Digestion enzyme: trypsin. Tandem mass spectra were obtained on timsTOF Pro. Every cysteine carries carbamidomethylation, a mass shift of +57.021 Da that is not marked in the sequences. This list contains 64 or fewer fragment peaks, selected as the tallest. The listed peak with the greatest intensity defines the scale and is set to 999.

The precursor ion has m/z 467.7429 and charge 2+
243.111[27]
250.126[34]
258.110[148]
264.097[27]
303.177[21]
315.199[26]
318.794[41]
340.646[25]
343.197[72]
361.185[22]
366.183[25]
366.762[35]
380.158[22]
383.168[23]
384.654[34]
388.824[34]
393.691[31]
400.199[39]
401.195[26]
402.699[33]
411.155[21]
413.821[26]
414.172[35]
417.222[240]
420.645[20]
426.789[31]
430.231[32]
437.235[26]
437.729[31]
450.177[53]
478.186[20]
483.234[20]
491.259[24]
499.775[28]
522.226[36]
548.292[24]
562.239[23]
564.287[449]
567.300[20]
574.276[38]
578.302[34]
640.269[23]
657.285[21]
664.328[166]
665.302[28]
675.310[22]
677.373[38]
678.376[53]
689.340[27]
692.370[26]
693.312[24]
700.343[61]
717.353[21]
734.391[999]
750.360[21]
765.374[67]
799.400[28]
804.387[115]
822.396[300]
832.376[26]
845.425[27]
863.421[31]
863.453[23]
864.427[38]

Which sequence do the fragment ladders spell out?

The precursor, m/z 467.7429 with charge state 2+, has neutral mass 933.471 Da.

y fragments, read from the C-terminus, starting with one water and one proton (19.018):
y2 303.177: +284.159 = a gap that could be Q + R
y3 417.222: +114.045 = N
y4 564.287: +147.065 = F
y5 677.373: +113.086 = L/I
y6 734.391: +57.018 = G
y7 863.421: +129.030 = E
MH+ - last y ion: 71.06 = A

These steps get as far as AEGLFN(284.159 Da), leaving the gaps open. L stands for leucine or isoleucine, which have the same mass.

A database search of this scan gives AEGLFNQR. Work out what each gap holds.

284.159 Da is QR, whose residues add up to 284.160.
Whole peptide: calculated 933.467 Da, measured 933.471.

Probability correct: 99%
Fragment ions:
258.110 → b3
303.177 → y2
400.199 → y3-NH3
417.222 → y3
564.287 → y4
677.373 → y5
734.391 → y6
845.425 → y7-H2O
863.421 → y7